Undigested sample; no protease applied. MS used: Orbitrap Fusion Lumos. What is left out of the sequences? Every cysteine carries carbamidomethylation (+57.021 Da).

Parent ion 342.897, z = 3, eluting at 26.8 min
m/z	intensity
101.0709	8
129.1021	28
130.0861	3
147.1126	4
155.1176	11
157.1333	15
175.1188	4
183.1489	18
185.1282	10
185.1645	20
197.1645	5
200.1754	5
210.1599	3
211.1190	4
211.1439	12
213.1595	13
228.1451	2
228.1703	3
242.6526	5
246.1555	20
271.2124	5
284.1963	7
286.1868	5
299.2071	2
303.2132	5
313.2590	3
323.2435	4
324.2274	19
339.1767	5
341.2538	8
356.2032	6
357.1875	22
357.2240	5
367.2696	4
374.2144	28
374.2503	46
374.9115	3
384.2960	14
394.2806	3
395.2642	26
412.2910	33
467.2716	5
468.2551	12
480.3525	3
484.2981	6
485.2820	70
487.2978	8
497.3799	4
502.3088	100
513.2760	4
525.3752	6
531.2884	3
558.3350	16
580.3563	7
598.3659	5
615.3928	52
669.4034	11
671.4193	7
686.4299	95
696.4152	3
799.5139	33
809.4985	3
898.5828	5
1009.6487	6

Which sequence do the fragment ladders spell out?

The neutral mass calculated from the precursor m/z 342.897 and charge 3+ is 1025.669 Da.

y ladder, starting at 19.018 for water plus a proton, read from the C-terminus:
y1 147.1126: +128.0948 = K
y2 303.2132: +156.1006 = R
y3 374.2503: +71.0371 = A
y4 502.3088: +128.0585 = Q
y5 615.3928: +113.0840 = L/I
y6 686.4299: +71.0371 = A
y7 799.5139: +113.0840 = L/I
y8 898.5828: +99.0689 = V
Gap between the last y ion and the whole peptide (MH+): 128.09 = K

b series from the N-terminal end, starting value H+ (1.007):
b2 228.1703: +227.1630 = maybe K + V; order not shown
b3 341.2538: +113.0835 = L/I
b4 412.2910: +71.0372 = A
b5 525.3752: +113.0842 = L/I

Calculated mass 1025.671 Da; matched peptide KVLALQARK. The mass differences alone cannot distinguish L from I.

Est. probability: 99%
Matched peaks:
147.1126  y(1)
303.2132  y(2)
374.2503  y(3)
502.3088  y(4)
615.3928  y(5)
686.4299  y(6)
799.5139  y(7)
898.5828  y(8)
228.1703  b(2)
341.2538  b(3)
412.2910  b(4)
525.3752  b(5)
129.1021  y(1)-H2O
130.0861  y(1)-NH3
286.1868  y(2)-NH3
357.2240  y(3)-NH3
484.2981  y(4)-H2O
485.2820  y(4)-NH3
598.3659  y(5)-NH3
669.4034  y(6)-NH3
210.1599  b(2)-H2O
211.1439  b(2)-NH3
323.2435  b(3)-H2O
324.2274  b(3)-NH3
394.2806  b(4)-H2O
395.2642  b(4)-NH3
200.1754  a(2)
313.2590  a(3)
384.2960  a(4)
497.3799  a(5)
157.1333  int. LA-CO
185.1282  int. LA
185.1645  int. VL-CO
213.1595  int. VL
228.1451  int. AR
284.1963  int. VLA
356.2032  int. QAR
101.0709  Imm-Q